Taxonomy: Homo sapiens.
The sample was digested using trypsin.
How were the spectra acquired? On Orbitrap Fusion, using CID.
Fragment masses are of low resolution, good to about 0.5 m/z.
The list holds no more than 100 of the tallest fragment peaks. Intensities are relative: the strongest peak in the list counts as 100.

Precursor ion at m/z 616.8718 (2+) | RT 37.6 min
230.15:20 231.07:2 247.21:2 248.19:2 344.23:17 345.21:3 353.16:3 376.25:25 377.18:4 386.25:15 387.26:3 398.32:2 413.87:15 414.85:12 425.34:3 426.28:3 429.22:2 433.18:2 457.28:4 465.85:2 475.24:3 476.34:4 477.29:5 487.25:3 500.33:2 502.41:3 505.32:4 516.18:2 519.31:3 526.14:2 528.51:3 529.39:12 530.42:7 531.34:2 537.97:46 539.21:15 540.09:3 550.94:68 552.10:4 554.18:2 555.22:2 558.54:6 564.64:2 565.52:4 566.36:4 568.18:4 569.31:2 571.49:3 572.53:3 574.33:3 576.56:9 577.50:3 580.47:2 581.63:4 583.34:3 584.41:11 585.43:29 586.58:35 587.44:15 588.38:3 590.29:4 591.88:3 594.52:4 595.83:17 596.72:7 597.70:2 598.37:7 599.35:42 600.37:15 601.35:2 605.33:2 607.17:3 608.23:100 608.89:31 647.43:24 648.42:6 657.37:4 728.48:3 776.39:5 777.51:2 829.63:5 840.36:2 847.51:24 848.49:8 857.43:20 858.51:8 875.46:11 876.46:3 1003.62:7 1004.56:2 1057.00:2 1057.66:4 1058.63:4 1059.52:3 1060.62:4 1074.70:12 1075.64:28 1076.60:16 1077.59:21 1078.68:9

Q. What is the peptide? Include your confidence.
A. [+229.1629]-RAEAAEK[+229.1629] (0.98)

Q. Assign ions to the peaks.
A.
y1 376.25
y1 isotope 377.18
b1 386.25
b1 isotope 387.26
b2 457.28
y2 505.32
y3 576.56
y3 isotope 577.50
precursor-H2O++ 608.23
y4 647.43
y4 isotope 648.42
b4 657.37
b5 728.48
y5 776.39
y5 isotope 777.51
b6-NH3 840.36
y6 847.51
y6 isotope 848.49
b6 857.43
b6 isotope 858.51